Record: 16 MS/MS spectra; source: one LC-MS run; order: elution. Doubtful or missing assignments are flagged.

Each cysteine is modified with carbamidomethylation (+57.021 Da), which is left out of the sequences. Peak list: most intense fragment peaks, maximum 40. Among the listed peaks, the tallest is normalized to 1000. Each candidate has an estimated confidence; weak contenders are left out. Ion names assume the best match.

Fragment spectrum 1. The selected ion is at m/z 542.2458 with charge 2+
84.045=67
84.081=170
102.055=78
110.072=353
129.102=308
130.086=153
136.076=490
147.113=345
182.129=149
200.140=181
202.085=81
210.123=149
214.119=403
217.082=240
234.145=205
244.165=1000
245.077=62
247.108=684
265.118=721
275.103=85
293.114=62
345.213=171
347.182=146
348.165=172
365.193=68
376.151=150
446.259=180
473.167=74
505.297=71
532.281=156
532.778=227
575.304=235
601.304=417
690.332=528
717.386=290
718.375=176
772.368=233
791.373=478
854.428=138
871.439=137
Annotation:
147.113,y1
244.165,y2
345.213,y3
446.259,y4
575.304,y5
690.332,y6
791.373,y7
293.114,b2
129.102,y1-H2O
130.086,y1-NH3
275.103,b2-H2O
376.151,b3-H2O
102.055,a1
265.118,a2
217.082,int. TD
245.077,int. DE
84.045,imm. E-H2O
84.081,imm. K-NH3
136.076,imm. Y
Assignment: EYTDETTPK - confident
PTMs: none | Molecular formula: C46H70N10O20 | Monoisotopic mass: 1082.4768 Da | Intensity explained: 55% | Source protein: Ascorbate peroxidase (THAPSDRAFT_38724, B8CFA9)

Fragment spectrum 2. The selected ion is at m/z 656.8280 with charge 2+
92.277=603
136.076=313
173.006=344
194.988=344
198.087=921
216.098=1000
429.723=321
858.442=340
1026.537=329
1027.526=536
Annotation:
858.442,y10
429.723,y10++
1026.537,y12
216.098,b3
198.087,b3-H2O
Assignment: GSAAPAPSAAAAAGDK - possible

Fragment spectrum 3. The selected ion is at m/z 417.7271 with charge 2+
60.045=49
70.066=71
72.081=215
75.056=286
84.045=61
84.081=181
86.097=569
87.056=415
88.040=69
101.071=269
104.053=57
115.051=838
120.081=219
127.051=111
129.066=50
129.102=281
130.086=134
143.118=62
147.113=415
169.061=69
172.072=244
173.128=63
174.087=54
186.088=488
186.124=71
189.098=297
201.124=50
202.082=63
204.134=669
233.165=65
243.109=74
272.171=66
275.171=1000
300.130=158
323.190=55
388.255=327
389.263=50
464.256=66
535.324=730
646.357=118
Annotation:
147.113,y1
204.134,y2
275.171,y3
388.255,y4
535.324,y5
115.051,b2
172.072,b3
300.130,b4
129.102,y1-H2O
130.086,y1-NH3
186.124,y2-H2O
646.357,y6-NH3
87.056,a2
129.066,int. AG
186.088,int. GQ
243.109,int. GGQ
84.045,imm. Q-NH3
84.081,imm. K-NH3
86.097,imm. L/I
101.071,imm. Q
120.081,imm. F
Assignment: GGGQFIAGK - confident
PTMs: none | Molecular formula: C37H59N11O11 | Monoisotopic mass: 833.4396 Da | Intensity explained: 80%

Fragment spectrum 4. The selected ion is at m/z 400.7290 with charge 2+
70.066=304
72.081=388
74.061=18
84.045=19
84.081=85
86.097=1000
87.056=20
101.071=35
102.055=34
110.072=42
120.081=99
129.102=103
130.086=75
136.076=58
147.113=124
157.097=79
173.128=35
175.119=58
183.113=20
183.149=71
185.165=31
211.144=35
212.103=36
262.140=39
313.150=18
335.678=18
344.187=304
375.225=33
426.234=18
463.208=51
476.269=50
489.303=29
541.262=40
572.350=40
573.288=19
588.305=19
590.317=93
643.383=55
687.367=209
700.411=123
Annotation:
147.113,y1
262.140,y2
375.225,y3
476.269,y4
590.317,y5
687.367,y6
344.187,y6++
211.144,b2
426.234,b4
129.102,y1-H2O
130.086,y1-NH3
573.288,y5-NH3
335.678,y6-NH3++
183.149,a2
212.103,int. PN
313.150,int. PNT
541.262,int. PNTLD
70.066,imm. P
74.061,imm. T
84.081,imm. K-NH3
86.097,imm. L/I
87.056,imm. N
Assignment: LPNTLDK - confident
PTMs: none | Molecular formula: C35H61N9O12 | Monoisotopic mass: 799.4440 Da | Intensity explained: 69% | Source protein: Acetyl-coa carboxylase (ACC, B5YMF5)

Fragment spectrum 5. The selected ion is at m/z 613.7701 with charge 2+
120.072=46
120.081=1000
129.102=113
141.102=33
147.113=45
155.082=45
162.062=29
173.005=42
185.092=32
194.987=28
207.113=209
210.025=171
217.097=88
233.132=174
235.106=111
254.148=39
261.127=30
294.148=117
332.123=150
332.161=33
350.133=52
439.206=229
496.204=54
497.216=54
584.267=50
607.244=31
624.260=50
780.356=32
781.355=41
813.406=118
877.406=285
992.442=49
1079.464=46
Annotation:
147.113,y1
294.148,y2
496.204,y4
624.260,y5
780.356,y7
877.406,y8
439.206,y8++
992.442,y9
1079.464,y10
235.106,b2
350.133,b3
129.102,y1-H2O
607.244,y5-NH3
813.406,y8-CH4SO
217.097,b2-H2O
332.123,b3-H2O
207.113,a2
155.082,int. PG
254.148,int. PGV
584.267,int. PGVQSD
120.081,imm. F
Assignment: FSDPGVQSDM(+15.99)K - confident
PTMs: oxidation on M10 | Molecular formula: C51H79N13O20S | Monoisotopic mass: 1225.5285 Da | Intensity explained: 80% | Source protein: Heat shock protein 70 (hsp70, B8C635)

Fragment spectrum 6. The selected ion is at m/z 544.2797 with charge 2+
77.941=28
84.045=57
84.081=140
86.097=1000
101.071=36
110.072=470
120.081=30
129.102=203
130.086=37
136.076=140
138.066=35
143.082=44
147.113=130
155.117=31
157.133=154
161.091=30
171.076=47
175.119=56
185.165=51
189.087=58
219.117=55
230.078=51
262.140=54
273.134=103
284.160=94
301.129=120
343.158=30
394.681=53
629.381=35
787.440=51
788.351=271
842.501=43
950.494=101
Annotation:
147.113,y1
262.140,y2
787.440,y8
950.494,y9
301.129,b2
129.102,y1-H2O
130.086,y1-NH3
273.134,a2
84.045,imm. Q-NH3
84.081,imm. K-NH3
86.097,imm. L/I
101.071,imm. Q
110.072,imm. H
136.076,imm. Y
Assignment: HYGGLQGLDK - probable
PTMs: none | Molecular formula: C48H74N14O15 | Monoisotopic mass: 1086.5458 Da | Intensity explained: 69%

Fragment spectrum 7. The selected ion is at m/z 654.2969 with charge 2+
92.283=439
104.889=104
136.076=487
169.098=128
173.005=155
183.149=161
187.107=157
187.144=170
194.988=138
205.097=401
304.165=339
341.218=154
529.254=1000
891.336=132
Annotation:
529.254,y4
891.336,y7
205.097,b2
304.165,b3
Assignment: GFVICSDPPCR - probable
PTMs: only the fixed ones | Molecular formula: C55H86N16O17S2 | Monoisotopic mass: 1306.5798 Da | Intensity explained: 47% | Source protein: Translation elongation factor-1-alpha (THAPSDRAFT_34303, B8C3A0)

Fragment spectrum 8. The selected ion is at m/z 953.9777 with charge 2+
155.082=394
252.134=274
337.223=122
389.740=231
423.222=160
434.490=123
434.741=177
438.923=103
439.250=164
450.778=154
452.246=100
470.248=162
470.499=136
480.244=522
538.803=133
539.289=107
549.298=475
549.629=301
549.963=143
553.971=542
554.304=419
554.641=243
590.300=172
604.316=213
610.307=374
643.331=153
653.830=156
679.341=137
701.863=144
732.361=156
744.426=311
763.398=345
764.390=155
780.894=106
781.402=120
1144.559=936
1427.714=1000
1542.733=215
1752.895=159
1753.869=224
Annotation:
732.361,y7
1144.559,y11
1427.714,y14
1542.733,y15
155.082,b2
252.134,b3
480.244,b5
763.398,b8
423.222,int. PPID
Assignment: GPPIDPSVPVTDQVGEGSR - probable
PTMs: none | Molecular formula: C81H131N23O30 | Monoisotopic mass: 1905.9432 Da | Intensity explained: 39% | Source protein: Uncharacterized protein (THAPSDRAFT_4819, B8C0D8)

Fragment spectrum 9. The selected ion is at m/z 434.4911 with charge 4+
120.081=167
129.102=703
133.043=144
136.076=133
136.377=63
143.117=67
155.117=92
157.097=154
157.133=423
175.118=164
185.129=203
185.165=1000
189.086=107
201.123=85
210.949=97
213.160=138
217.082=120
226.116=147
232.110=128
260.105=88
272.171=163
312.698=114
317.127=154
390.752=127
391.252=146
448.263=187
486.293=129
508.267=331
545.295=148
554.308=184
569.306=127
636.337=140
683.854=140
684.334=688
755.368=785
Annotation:
175.118,y1
312.698,y5++
390.752,y6++
448.263,y7++
554.308,y9++
683.854,y11++
508.267,y13+++
213.160,b2
545.295,y9-H2O++
185.165,a2
317.127,int. GVC
133.043,imm. C(cam)
Assignment: LVGVCVPDDRPRPVR - confident
PTMs: only the fixed ones | Molecular formula: C74H127N25O21S | Monoisotopic mass: 1733.9359 Da | Intensity explained: 36%

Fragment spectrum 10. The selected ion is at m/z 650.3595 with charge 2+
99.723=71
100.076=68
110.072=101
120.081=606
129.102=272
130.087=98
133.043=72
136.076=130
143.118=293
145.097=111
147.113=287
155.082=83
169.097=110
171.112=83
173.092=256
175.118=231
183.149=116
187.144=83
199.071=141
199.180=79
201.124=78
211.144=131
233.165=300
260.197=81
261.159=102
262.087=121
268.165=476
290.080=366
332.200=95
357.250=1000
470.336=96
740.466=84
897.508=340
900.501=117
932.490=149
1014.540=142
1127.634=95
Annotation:
147.113,y1
260.197,y2
357.250,y3
470.336,y4
740.466,y7
900.501,y8
1014.540,y9
1127.634,y10
173.092,b2
129.102,y1-H2O
130.087,y1-NH3
155.082,b2-H2O
268.165,b3-H2O
145.097,a2
183.149,int. LP-CO
211.144,int. LP
133.043,imm. C(cam)
Assignment: ATLNCGNVLPLK - confident
PTMs: only the fixed ones | Molecular formula: C56H98N16O17S | Monoisotopic mass: 1298.7017 Da | Intensity explained: 50% | Source protein: RL8, ribosomal protein 8 (RL8, B8CCN2)

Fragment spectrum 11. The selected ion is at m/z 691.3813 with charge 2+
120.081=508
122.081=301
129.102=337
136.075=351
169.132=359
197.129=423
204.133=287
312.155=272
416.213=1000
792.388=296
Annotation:
204.133,y2
416.213,y4
197.129,b2
129.102,y1-H2O
169.132,a2
312.155,int. PVD
Assignment: VPVDIEVTLPDGK - probable
PTMs: none | Molecular formula: C62H104N14O21 | Monoisotopic mass: 1380.7500 Da | Intensity explained: 65% | Source protein: Probable threonine--tRNA ligase, cytoplasmic (THAPSDRAFT_22770, B8C316)

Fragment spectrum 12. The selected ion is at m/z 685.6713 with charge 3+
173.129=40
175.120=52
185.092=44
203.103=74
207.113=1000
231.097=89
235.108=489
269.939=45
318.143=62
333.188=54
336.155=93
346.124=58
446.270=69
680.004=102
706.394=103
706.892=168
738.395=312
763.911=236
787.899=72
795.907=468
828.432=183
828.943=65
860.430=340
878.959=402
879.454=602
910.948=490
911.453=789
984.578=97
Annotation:
175.120,y1
333.188,y3
446.270,y4
984.578,y9
738.395,y13++
795.907,y14++
860.430,y15++
910.948,y16++
235.108,b2
336.155,b3
706.394,y13-CH4SO++
763.911,y14-CH4SO++
828.432,y15-CH4SO++
878.959,y16-CH4SO++
318.143,b3-H2O
207.113,a2
203.103,int. TE-CO
231.097,int. TE
346.124,int. TED
706.892,y13-CH4SO++ isotope
879.454,y16-CH4SO++ isotope
911.453,y16++ isotope
Assignment: AYTEDGM(+15.99)MRPIQSLIGTR - possible; alternatively AYTEDGMM(+15.99)RPIQSLIGTR - possible
Positional isomers that this scan does not fully resolve.
Source protein: Uncharacterized protein (THAPSDRAFT_24512, B8CAG8)

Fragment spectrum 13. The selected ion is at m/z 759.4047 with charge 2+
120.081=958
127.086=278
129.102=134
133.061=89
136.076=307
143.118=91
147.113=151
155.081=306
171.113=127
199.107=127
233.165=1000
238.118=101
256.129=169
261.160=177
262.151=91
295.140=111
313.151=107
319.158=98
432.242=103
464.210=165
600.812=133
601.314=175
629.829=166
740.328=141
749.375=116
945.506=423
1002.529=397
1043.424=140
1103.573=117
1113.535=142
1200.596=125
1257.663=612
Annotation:
147.113,y1
319.158,y3
432.242,y4
749.375,y7
945.506,y9
1002.529,y10
1103.573,y11
600.812,y12++
1257.663,y13
261.160,b2
129.102,y1-H2O
601.314,y6-NH3
233.165,a2
127.086,int. GP-CO
143.118,int. IG-CO
155.081,int. GP
171.113,int. IG
199.107,int. PT
238.118,int. GPT-H2O
256.129,int. GPT
313.151,int. GPTG
120.081,imm. F
Assignment: FIGPTGPVMSVLGDK - confident
PTMs: none | Molecular formula: C69H112N16O20S | Monoisotopic mass: 1516.7960 Da | Intensity explained: 80%

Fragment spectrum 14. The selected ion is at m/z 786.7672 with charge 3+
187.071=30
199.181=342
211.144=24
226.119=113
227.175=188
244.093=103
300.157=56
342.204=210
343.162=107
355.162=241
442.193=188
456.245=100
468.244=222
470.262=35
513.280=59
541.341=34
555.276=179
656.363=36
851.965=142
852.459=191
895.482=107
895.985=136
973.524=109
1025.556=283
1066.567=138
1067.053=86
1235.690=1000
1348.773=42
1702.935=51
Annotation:
1025.556,y8
513.280,y8++
1235.690,y10
1348.773,y11
1702.935,y14
851.965,y14++
895.482,y15++
973.524,y17++
1066.567,y19++
227.175,b2
342.204,b3
470.262,b5
656.363,b7
456.245,y7-NH3++
199.181,a2
187.071,int. DA
211.144,int. IP
226.119,int. PQ
244.093,int. DAG
300.157,int. LDA
343.162,int. DAGV
355.162,int. PQE
442.193,int. SPQE
468.244,int. PQEI
852.459,y14++ isotope
895.985,y15++ isotope
Assignment: LLDAGVSPQEIPLPHEFLINR - probable
PTMs: none | Molecular formula: C108H172N28O31 | Monoisotopic mass: 2357.2743 Da | Intensity explained: 93%

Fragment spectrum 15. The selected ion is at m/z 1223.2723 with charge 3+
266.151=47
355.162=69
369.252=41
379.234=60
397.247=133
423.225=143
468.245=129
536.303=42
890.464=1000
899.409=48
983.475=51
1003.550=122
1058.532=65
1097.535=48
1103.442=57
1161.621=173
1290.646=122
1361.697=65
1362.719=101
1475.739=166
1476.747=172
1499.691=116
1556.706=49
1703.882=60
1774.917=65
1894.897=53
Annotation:
423.225,y3
536.303,y4
890.464,y7
1003.550,y8
1161.621,y10
1290.646,y11
1361.697,y12
1475.739,y13
397.247,b4
1058.532,b10
1499.691,b15
1556.706,b16
1894.897,b19
266.151,b3-H2O
379.234,b4-H2O
1097.535,b11-H2O
369.252,a4
355.162,int. PQE
468.245,int. IPQE
1476.747,y13 isotope
Assignment: VPSIPWSGSFGGPDDGPLQANLNAEGTIPQEIFEK - probable
PTMs: none | Molecular formula: C165H247N41O54 | Monoisotopic mass: 3666.7842 Da | Intensity explained: 88% | Source protein: Acetyl-coa carboxylase (ACC, B5YMF5)

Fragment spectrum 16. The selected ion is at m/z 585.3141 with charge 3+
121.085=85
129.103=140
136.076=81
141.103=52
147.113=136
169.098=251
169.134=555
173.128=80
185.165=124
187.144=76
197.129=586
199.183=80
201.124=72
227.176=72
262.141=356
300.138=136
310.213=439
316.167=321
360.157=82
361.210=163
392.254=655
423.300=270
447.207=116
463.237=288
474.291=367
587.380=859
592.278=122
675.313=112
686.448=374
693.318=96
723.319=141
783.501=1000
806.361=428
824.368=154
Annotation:
147.113,y1
262.141,y2
361.210,y3
474.291,y4
587.380,y5
686.448,y6
783.501,y7
392.254,y7++
300.138,b3
447.207,b4
723.319,b6
824.368,b7
129.103,y1-H2O
806.361,b7-H2O
141.103,int. PA-CO
169.098,int. PA
169.134,int. PV-CO
197.129,int. PV
199.183,int. IL-CO
227.176,int. IL
310.213,int. PVI
316.167,int. PAF
423.300,int. PVIL
463.237,int. PAFF
592.278,int. PAFFE
Assignment: MPAFFETFPVILVDK - confident
PTMs: none | Molecular formula: C86H128N16O21S | Monoisotopic mass: 1752.9161 Da | Intensity explained: 91%

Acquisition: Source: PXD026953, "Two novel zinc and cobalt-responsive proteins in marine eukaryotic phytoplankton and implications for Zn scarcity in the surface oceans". Log-phase biomass pooled from duplicate cultures; SDS/HEPES lysis, DTT/iodoacetamide, magnetic bead (SP3-like) cleanup, overnight trypsin digestion; reverse-phase LC-MS/MS on a Q Exactive, technical triplicate injections, spectral counting. The sample: organism: Thalassiosira pseudonana; strain: CCMP1335; material: whole cells; treatment: zinc added (no cobalt); time: log phase; medium: EDTA-buffered trace metal seawater medium. The digestion used trypsin. Instrument = Q Exactive.